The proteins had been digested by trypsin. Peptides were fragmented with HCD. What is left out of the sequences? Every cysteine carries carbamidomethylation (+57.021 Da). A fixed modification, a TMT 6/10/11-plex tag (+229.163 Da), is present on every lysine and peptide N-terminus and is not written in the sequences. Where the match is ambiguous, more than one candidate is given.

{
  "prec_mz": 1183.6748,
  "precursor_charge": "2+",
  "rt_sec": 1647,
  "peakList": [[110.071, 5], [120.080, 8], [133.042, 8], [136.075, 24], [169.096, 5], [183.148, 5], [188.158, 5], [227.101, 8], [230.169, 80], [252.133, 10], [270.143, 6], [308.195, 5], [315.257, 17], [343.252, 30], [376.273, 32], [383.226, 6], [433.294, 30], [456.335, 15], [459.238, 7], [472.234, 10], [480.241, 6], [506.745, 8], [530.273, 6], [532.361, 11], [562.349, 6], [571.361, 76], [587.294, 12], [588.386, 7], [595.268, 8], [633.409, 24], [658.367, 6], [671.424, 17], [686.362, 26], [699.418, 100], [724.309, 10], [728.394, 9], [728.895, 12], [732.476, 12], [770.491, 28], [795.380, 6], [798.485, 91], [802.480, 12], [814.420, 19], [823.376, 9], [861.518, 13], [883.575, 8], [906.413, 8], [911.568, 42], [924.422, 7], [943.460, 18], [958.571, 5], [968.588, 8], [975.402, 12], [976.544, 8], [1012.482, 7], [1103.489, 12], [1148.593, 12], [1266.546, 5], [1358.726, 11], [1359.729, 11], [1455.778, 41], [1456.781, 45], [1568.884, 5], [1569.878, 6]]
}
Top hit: LLDQVIPPIGDDEVTVGK 0.99
Chemical formula: C101[13C]8H182N22[15N]2O33 | Explained intensity: 71% | Order not shown by the fragments: P8-I9, G10-D11
Peak labels: b4 at 699.418 | b5 at 798.485 | cleaved tag at 230.169 | b3 at 571.361 | y12+i at 1456.781 | b6 at 911.568 | y12 at 1455.778 | y1 at 376.273 | b1 at 343.252 | y2 at 433.294 | a5 at 770.491 | y4 at 633.409 | a1 at 315.257 | a4 at 671.424 | b2 at 456.335 | y6 at 861.518 | y12^2+i at 728.895 | y5 at 732.476 | y9 at 1148.593 | y3 at 532.361 | y11+i at 1359.729 | y11 at 1358.726 | y12^2 at 728.394 | a6 at 883.575 | y7 at 976.544 | int. PPIGDD at 595.268 | int. PPIGD at 480.241 | int. IPP at 308.195